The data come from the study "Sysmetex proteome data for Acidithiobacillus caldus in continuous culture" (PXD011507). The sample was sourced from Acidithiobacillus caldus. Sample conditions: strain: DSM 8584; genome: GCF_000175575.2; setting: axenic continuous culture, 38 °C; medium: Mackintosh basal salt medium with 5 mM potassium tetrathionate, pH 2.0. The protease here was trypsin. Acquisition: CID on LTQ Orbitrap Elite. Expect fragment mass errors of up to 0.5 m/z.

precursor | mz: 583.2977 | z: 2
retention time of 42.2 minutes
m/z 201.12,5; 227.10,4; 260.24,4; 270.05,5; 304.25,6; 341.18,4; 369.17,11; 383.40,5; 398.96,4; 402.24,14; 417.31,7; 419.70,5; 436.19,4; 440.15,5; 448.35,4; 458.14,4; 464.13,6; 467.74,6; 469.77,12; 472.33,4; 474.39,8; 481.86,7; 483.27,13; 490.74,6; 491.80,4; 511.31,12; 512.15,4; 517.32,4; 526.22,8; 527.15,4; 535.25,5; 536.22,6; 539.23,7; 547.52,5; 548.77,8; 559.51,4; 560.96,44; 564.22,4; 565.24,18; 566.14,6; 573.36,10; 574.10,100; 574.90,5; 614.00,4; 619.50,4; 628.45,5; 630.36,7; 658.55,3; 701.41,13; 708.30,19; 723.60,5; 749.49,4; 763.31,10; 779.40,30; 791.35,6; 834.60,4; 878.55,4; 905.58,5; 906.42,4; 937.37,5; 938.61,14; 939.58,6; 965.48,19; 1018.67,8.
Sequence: AESVAQYLER (prob. 99%)
Modified residues: none | Molecular formula: C50H80N14O18 | Monoisotopic mass: 1164.5775 Da | Error: +2.9 ppm | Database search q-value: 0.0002 | Observed mass: 1164.581 Da | Stretches of unproven order: A1-E2, Q6-Y7, E9-R10
Ions assigned: 201.12 b2, 260.24 a3, 270.05 b3-H2O, 304.25 y2, 369.17 b4-H2O, 417.31 y3, 458.14 b5, 474.39 y8-H2O^2, 483.27 y8^2, 574.10 p-H2O^2, 708.30 y5, 749.49 b7, 779.40 y6, 878.55 y7, 965.48 y8